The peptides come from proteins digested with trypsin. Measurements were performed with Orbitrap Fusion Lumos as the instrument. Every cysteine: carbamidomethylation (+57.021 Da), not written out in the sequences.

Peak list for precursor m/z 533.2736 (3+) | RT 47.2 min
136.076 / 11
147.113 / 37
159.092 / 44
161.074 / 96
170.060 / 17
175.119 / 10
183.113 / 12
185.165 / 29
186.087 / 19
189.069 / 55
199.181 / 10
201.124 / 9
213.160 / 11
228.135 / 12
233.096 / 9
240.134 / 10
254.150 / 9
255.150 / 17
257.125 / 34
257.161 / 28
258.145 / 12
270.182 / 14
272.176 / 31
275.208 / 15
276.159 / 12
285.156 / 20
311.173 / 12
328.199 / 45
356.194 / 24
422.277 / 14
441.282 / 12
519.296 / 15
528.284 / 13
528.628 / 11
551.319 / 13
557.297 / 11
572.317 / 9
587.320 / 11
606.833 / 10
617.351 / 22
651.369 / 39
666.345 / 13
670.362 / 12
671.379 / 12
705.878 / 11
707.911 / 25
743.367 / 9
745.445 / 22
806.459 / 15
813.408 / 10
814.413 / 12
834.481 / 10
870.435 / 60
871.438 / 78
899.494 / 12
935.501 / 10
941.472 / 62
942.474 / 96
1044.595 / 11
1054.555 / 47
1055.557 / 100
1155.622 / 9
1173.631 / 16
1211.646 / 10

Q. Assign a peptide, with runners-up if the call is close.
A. GMAGAGVLAGFDEFKK 0.99

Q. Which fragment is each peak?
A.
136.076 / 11 [unassigned]
147.113 / 37 [y1+]
159.092 / 44 [unassigned]
161.074 / 96 [a2+]
170.060 / 17 [unassigned]
175.119 / 10 [unassigned]
183.113 / 12 [unassigned]
185.165 / 29 [unassigned]
186.087 / 19 [int(GAG)]
189.069 / 55 [b2+]
199.181 / 10 [unassigned]
201.124 / 9 [unassigned]
213.160 / 11 [unassigned]
228.135 / 12 [int(AGV)]
233.096 / 9 [unassigned]
240.134 / 10 [unassigned]
254.150 / 9 [unassigned]
255.150 / 17 [unassigned]
257.125 / 34 [int(AGAG)]
257.161 / 28 [unassigned]
258.145 / 12 [unassigned]
270.182 / 14 [int(GVL)]
272.176 / 31 [unassigned]
275.208 / 15 [y2+]
276.159 / 12 [unassigned]
285.156 / 20 [int(GAGV)]
311.173 / 12 [unassigned]
328.199 / 45 [unassigned]
356.194 / 24 [unassigned]
422.277 / 14 [y3+]
441.282 / 12 [unassigned]
519.296 / 15 [unassigned]
528.284 / 13 [unassigned]
528.628 / 11 [unassigned]
551.319 / 13 [y4+]
557.297 / 11 [unassigned]
572.317 / 9 [unassigned]
587.320 / 11 [unassigned]
606.833 / 10 [unassigned]
617.351 / 22 [unassigned]
651.369 / 39 [unassigned]
666.345 / 13 [y5+]
670.362 / 12 [unassigned]
671.379 / 12 [unassigned]
705.878 / 11 [unassigned]
707.911 / 25 [unassigned]
743.367 / 9 [unassigned]
745.445 / 22 [unassigned]
806.459 / 15 [unassigned]
813.408 / 10 [y6+]
814.413 / 12 [unassigned]
834.481 / 10 [unassigned]
870.435 / 60 [y7+]
871.438 / 78 [unassigned]
899.494 / 12 [unassigned]
935.501 / 10 [unassigned]
941.472 / 62 [y8+]
942.474 / 96 [unassigned]
1044.595 / 11 [unassigned]
1054.555 / 47 [y9+]
1055.557 / 100 [unassigned]
1155.622 / 9 [unassigned]
1173.631 / 16 [unassigned]
1211.646 / 10 [unassigned]

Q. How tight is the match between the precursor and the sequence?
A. With a calculated m/z of 533.2729, the error comes to +1.2 ppm.

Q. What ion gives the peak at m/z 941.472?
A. m/z 941.472 is labelled y8+, which refers to the last 8 residues (AGFDEFKK), charge 1+.